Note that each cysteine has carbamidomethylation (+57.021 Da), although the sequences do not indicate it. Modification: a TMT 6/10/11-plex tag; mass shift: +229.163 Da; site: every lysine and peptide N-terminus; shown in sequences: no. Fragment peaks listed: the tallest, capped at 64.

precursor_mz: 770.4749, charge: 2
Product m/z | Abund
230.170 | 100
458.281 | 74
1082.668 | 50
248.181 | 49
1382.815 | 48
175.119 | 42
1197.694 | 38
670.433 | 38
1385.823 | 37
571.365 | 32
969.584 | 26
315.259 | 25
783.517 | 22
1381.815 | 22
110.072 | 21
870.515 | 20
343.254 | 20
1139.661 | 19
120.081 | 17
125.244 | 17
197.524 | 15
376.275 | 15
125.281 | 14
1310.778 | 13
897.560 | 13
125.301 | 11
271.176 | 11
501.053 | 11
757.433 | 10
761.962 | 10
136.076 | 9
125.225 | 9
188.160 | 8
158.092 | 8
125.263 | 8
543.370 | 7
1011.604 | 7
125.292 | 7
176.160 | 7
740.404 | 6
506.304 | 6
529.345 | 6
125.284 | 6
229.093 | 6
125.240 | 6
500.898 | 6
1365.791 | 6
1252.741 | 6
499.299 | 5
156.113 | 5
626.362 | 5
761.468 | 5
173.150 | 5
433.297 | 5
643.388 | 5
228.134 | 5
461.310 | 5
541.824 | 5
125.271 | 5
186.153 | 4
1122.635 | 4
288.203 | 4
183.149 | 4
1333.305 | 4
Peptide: IDIVINNAGILR
Match confidence: 0.99
Calculated mass: 1538.9347 Da
Precursor mass error: +0.3 ppm
Species: Gadus morhua
Fragment annotation: 158.09 is y1-NH3, 175.12 is y1, 228.13 is internal IN, 229.09 is internal NN, 230.17 is whole tag, 271.18 is y2-NH3, 288.20 is y2, 315.26 is a1, 343.25 is b1, 458.28 is b2, 529.35 is y5, 543.37 is a3, 571.37 is b3, 626.36 is y6-NH3, 643.39 is y6, 670.43 is b4, 740.40 is y7-NH3, 757.43 is y7, 761.47 is precursor-H2O++, 761.96 is precursor-NH3++, 783.52 is b5, 870.52 is y8, 897.56 is b6, 969.58 is y9, 1011.60 is b7, 1082.67 is y10, 1122.64 is b9-NH3, 1139.66 is b9, 1197.69 is y11, 1252.74 is b10

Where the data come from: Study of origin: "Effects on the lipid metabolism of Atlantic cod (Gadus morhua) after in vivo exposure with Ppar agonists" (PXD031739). Material from Gadus morhua was analysed. Sample details: material: liver. Digestion of the proteins employed trypsin. Instrument used: Q Exactive. Fragmentation used: HCD.